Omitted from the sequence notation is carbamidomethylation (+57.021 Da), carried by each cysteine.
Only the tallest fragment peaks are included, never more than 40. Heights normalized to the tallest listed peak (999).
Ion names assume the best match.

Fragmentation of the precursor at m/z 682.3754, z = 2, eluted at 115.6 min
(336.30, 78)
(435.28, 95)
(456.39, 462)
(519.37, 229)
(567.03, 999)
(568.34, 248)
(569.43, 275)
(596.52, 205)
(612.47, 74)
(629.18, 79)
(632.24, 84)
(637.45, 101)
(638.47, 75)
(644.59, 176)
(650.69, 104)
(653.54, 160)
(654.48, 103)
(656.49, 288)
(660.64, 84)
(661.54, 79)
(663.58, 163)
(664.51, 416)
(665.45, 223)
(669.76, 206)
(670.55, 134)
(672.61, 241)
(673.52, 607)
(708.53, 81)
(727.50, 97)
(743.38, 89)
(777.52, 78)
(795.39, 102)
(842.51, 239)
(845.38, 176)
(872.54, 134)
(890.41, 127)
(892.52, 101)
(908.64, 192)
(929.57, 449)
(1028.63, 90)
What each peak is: [(456.39, "y4"), (569.43, "y5 +L"), (656.49, "y6 +S"), (842.51, "y7 +W"), (929.57, "y8 +S"), (1028.63, "y9 +V"), (596.52, "y10(2+) +Y"), (336.30, "b3 +TAY"), (435.28, "b4 +V"), (708.53, "b6 +SW"), (795.39, "b7 +S"), (908.64, "b8 +L"), (777.52, "b7-H2O"), (890.41, "b8-H2O"), (673.52, "precursor-H2O(2+)")]
Putative IDs: {"TAYVSWSLPALR": "90%"}
Elemental formula: C64H98N16O17; Monoisotopic mass: 1362.7296 Da; Intensity explained: 42%; Bonds covered: 7 of 11; Observed mass: 1362.736 Da; Residues the ladder does not order: T1-A2, P9-R12

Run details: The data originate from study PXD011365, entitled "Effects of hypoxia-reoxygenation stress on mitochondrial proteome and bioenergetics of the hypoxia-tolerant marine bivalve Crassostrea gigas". Sample species: Magallana gigas. The sample: material: gill mitochondria; extract: phosphoprotein-enriched mitochondrial proteins. Enzymatic digestion was performed using trypsin. Frag. method: CID. The fragment scans are low resolution (about ±0.5 m/z).